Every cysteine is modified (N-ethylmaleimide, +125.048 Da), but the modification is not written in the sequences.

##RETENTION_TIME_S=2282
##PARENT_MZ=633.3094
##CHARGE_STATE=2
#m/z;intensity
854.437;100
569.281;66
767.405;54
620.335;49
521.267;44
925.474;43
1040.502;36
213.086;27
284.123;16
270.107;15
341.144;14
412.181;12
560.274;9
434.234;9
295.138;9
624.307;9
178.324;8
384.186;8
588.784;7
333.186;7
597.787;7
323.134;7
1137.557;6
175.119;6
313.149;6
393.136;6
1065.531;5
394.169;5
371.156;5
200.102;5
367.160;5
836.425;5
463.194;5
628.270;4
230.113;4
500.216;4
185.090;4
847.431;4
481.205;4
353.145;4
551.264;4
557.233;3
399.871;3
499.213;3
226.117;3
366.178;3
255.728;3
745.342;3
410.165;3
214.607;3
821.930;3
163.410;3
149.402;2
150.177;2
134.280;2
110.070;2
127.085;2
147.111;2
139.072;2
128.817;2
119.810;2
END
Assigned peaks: {"y8": 854.437, "y11(2+)": 569.281, "y7": 767.405, "y6": 620.335, "y5": 521.267, "y9": 925.474, "y10": 1040.502, "internal PD": 213.086, "internal PDA": 284.123, "internal GPD": 270.107, "b4": 341.144, "b5": 412.181, "y11-H2O(2+)": 560.274, "y4": 434.234, "p-H2O(2+)": 624.307, "a5": 384.186, "y12-H2O(2+)": 588.784, "y3": 333.186, "y12(2+)": 597.787, "b4-H2O": 323.134, "y11": 1137.557, "y1": 175.119, "a4": 313.149, "b5-H2O": 394.169, "internal PDAS": 371.156, "y8-H2O": 836.425, "b7-H2O": 628.270, "internal PD-CO": 185.090, "b6-H2O": 481.205, "b6": 499.213, "b3": 226.117, "b8": 745.342}
Putative peptide: AGPDASFVSTSAR [firm]
Elemental formula: C53H84N16O20; Intensity explained: 85%; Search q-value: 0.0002

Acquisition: Species listed for the study: Yarrowia lipolytica and Rhodotorula toruloides. enzyme=trypsin. The method of fragmentation was HCD.